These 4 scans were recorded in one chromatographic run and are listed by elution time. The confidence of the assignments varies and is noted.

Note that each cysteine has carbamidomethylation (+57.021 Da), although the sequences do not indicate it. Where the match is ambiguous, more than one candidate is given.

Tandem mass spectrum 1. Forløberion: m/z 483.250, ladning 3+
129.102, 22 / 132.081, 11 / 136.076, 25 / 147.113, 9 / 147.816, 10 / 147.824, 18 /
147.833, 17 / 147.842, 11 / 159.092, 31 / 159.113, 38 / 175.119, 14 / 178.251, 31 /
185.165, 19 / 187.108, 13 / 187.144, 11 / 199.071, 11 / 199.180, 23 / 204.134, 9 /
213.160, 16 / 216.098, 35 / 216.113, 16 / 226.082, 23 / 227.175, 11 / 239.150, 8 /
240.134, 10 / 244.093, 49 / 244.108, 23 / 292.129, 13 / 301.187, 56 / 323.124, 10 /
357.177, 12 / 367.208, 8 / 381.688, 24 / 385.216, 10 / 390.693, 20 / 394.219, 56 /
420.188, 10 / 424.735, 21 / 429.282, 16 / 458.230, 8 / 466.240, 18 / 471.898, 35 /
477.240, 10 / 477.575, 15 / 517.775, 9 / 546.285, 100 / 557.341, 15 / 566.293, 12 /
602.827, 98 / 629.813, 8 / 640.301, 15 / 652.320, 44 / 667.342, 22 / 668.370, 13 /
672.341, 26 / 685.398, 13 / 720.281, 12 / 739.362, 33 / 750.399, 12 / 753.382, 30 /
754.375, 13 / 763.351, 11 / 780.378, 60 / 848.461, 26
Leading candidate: no peptide assigned

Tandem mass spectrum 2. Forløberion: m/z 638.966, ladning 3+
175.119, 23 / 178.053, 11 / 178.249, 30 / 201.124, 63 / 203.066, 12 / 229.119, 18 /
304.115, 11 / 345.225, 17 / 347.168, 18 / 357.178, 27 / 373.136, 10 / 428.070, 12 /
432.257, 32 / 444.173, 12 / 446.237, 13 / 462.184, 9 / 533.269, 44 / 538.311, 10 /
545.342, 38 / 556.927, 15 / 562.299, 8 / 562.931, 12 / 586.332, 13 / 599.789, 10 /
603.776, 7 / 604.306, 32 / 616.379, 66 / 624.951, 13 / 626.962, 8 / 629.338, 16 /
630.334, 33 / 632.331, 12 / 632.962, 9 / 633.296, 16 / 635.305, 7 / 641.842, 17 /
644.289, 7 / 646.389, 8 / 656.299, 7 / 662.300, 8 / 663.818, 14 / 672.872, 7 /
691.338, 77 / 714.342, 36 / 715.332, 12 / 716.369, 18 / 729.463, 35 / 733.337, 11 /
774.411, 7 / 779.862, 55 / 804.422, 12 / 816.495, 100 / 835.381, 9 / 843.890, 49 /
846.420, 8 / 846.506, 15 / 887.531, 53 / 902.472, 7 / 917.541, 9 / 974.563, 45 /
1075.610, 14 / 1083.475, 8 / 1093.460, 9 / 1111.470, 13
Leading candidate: not identified

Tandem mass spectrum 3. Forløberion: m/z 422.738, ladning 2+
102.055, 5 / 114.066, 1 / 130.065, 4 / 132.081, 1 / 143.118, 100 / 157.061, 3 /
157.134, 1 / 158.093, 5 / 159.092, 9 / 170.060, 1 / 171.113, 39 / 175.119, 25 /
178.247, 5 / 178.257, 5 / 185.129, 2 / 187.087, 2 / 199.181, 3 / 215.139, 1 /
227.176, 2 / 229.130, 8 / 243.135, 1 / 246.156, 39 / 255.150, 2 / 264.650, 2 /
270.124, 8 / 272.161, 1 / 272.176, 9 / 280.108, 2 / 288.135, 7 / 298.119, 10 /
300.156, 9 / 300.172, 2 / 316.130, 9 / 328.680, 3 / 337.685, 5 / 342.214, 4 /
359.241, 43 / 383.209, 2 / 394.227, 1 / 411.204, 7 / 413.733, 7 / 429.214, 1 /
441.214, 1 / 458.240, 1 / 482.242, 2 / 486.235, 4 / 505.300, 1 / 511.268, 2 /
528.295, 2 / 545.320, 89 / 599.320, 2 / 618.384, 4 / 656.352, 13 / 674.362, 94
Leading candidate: GLEWIGR(me)
Match probability: 55%
Explained peaks:
102.055, 5 imm. E / 114.066, 1 unassigned / 130.065, 4 unassigned / 132.081, 1 unassigned / 143.118, 100 a2 / 157.061, 3 unassigned /
157.134, 1 unassigned / 158.093, 5 unassigned / 159.092, 9 imm. W / 170.060, 1 unassigned / 171.113, 39 b2 / 175.119, 25 unassigned /
178.247, 5 unassigned / 178.257, 5 unassigned / 185.129, 2 unassigned / 187.087, 2 unassigned / 199.181, 3 unassigned / 215.139, 1 internal LE-CO /
227.176, 2 unassigned / 229.130, 8 y2-NH3 / 243.135, 1 internal LE / 246.156, 39 y2 / 255.150, 2 unassigned / 264.650, 2 y4-NH3(2+) /
270.124, 8 unassigned / 272.161, 1 a3 / 272.176, 9 internal WI-CO / 280.108, 2 unassigned / 288.135, 7 internal EW-CO / 298.119, 10 internal EW-H2O /
300.156, 9 b3 / 300.172, 2 internal WI / 316.130, 9 internal EW / 328.680, 3 y5-H2O(2+) / 337.685, 5 y5(2+) / 342.214, 4 y3-NH3 /
359.241, 43 y3 / 383.209, 2 unassigned / 394.227, 1 y6(2+) / 411.204, 7 internal LEW-H2O / 413.733, 7 precursor-H2O(2+) / 429.214, 1 internal LEW /
441.214, 1 unassigned / 458.240, 1 a4 / 482.242, 2 unassigned / 486.235, 4 b4 / 505.300, 1 unassigned / 511.268, 2 unassigned /
528.295, 2 y4-NH3 / 545.320, 89 y4 / 599.320, 2 b5 / 618.384, 4 unassigned / 656.352, 13 unassigned / 674.362, 94 y5

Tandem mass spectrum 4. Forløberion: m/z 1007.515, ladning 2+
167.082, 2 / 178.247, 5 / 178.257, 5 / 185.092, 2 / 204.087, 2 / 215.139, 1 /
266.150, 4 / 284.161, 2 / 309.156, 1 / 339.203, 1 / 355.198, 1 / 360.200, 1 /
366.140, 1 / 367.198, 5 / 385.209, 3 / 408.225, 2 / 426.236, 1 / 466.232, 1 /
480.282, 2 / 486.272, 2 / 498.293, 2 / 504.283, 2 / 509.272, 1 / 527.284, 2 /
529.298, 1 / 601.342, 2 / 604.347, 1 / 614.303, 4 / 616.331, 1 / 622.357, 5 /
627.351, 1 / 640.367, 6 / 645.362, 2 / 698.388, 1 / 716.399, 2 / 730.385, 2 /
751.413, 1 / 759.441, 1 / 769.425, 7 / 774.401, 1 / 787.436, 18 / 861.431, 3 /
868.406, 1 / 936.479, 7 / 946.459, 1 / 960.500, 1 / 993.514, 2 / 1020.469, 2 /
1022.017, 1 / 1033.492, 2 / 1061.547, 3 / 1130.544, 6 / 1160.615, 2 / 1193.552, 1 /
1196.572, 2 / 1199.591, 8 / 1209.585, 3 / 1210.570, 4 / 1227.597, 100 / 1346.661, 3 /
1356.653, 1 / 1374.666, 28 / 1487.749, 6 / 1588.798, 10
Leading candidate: no reliable match

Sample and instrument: This one is from Homo sapiens. Experimental condition: material: blood plasma IgG; clinical group: healthy control. Cleavage enzyme: trypsin. Instrument: Orbitrap Fusion Lumos; fragmentation: HCD.